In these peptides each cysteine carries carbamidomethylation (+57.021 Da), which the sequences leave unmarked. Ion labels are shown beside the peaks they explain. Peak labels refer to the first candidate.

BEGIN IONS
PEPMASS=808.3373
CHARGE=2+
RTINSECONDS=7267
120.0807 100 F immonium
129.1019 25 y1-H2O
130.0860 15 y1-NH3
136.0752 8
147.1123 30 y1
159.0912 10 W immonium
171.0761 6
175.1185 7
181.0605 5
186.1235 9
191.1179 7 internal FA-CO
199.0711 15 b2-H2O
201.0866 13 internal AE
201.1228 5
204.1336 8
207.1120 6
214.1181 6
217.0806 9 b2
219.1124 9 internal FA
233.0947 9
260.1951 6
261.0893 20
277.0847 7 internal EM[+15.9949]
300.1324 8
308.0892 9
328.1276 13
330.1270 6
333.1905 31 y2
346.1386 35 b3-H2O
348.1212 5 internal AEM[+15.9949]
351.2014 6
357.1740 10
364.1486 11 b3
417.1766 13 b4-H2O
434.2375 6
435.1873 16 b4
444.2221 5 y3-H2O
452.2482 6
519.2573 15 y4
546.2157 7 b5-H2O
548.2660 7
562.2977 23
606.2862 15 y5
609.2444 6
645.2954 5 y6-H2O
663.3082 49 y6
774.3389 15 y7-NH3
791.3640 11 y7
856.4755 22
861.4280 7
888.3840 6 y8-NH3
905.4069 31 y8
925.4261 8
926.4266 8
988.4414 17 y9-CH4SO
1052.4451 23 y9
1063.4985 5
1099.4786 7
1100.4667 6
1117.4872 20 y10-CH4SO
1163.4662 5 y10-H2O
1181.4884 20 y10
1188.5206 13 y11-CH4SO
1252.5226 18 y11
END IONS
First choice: ESFAEM[+15.9949]NQGSGEWK [99%]
Mods: oxidation on M6; Formula: C68H98N18O26S; Precursor error: -1.2 ppm; Explained intensity: 71%; Backbone bonds with an ion: 11 of 13; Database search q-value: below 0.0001; From protein: Cytochrome c oxidase subunit 4 (cox4i1, Q6TNV0); Position in protein: 88-101

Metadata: This one is from Danio rerio. TCA precipitation, PreOmics iST tryptic digestion, C18 nanoLC (180 min gradient), Q Exactive Plus DDA top10 positive mode, label-free spectral counts. Recorded for this sample: material: whole brain homogenate. Protease used: trypsin.